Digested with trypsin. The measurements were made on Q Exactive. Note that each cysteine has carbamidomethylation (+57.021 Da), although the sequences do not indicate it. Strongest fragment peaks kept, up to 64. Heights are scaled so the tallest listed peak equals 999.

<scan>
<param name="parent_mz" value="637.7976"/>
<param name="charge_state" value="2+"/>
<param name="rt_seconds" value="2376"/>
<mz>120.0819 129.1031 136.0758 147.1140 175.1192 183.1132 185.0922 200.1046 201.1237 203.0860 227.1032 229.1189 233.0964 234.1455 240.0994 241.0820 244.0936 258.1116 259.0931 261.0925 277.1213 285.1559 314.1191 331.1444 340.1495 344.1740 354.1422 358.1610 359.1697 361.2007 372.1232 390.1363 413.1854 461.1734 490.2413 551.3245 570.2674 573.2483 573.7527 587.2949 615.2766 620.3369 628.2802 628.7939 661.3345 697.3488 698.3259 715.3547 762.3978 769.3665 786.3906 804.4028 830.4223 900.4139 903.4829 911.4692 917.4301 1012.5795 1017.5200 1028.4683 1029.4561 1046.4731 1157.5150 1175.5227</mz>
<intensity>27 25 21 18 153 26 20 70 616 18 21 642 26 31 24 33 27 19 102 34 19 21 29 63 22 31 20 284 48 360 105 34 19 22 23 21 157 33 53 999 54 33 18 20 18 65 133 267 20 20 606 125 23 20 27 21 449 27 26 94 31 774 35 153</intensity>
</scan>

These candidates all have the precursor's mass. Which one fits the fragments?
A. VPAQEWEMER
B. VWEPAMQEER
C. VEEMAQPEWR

C: VEEMAQPEWR. Matched b and y ion counts: 2 for A, 2 for B and 11 for C.

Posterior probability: 0.99
What each peak is: 175.12: y1; 200.10: internal AQ; 201.12: a2; 203.09: internal MA; 227.10: internal PE; 229.12: b2; 233.10: internal EM-CO; 241.08: internal EE-H2O; 259.09: internal EE; 261.09: internal EM; 331.14: internal MAQ; 340.15: b3-H2O; 344.17: y2-NH3; 358.16: b3; 361.20: y2; 372.12: internal EEM-H2O; 390.14: internal EEM; 413.19: internal PEW; 461.17: internal EEMA; 490.24: y3; 570.27: y4-NH3; 587.29: y4; 628.79: precursor-H2O++; 697.35: y5-H2O; 698.33: y5-NH3; 715.35: y5; 769.37: y6-NH3; 786.39: y6; 917.43: y7; 1028.47: y8-H2O; 1029.46: y8-NH3; 1046.47: y8; 1157.52: y9-H2O; 1175.52: y9